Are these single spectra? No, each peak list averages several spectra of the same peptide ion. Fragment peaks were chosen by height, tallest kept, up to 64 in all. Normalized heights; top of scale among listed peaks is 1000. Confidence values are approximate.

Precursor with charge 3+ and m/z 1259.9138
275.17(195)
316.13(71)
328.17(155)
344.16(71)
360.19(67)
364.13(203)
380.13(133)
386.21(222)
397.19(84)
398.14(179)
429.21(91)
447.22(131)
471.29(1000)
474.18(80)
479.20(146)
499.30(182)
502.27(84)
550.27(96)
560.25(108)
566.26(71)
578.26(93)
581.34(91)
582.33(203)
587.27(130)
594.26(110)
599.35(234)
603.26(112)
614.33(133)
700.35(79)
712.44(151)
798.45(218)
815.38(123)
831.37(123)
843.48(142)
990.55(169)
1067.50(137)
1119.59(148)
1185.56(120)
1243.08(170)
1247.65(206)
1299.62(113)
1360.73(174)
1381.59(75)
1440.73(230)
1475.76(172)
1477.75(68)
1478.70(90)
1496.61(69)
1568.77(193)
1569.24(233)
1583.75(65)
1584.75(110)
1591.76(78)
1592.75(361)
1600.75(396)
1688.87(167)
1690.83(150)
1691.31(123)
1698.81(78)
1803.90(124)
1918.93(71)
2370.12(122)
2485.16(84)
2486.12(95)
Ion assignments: y3 at 275.17, SMP internal at 316.13, MPV internal at 328.17, VPM[Oxidation] internal at 344.16, b3-H2O at 364.13, y5 at 471.29, b4 at 479.20, a5 at 550.27, b5-H2O at 560.25, b5 at 578.26, y6-NH3 at 582.33, y6 at 599.35, PM[Oxidation]MNI internal at 603.26, y7 at 712.44, y8 at 843.48, y9 at 990.55, y10 at 1119.59, y22²⁺ at 1185.56, y23²⁺ at 1243.08, y11 at 1247.65, y24²⁺ at 1299.62, y12 at 1360.73, y13 at 1475.76, y27²⁺ at 1478.70, y29²⁺ at 1600.75, y15 at 1688.87, y31²⁺ at 1698.81, y16 at 1803.90, y17 at 1918.93, y22 at 2370.12, y23 at 2485.16
Candidate sequences:
1. YSMPVPM[Oxidation]MNIIN[Deamidated]GGEHADN[Deamidated]NVDIQEFMIQPVGAK (confidence 45%)
2. YSM[Oxidation]PVPMMNIIN[Deamidated]GGEHADN[Deamidated]NVDIQEFMIQPVGAK (confidence 20%)
3. YSMPVPM[Oxidation]MNIIN[Deamidated]GGEHADNN[Deamidated]VDIQEFMIQPVGAK (confidence 20%)
4. YSMPVPMM[Oxidation]NIIN[Deamidated]GGEHADN[Deamidated]NVDIQEFMIQPVGAK (confidence 5%)
Positional isomers that this scan does not fully resolve.

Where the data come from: Sample source (organism): Escherichia coli. Fragmentation = HCD.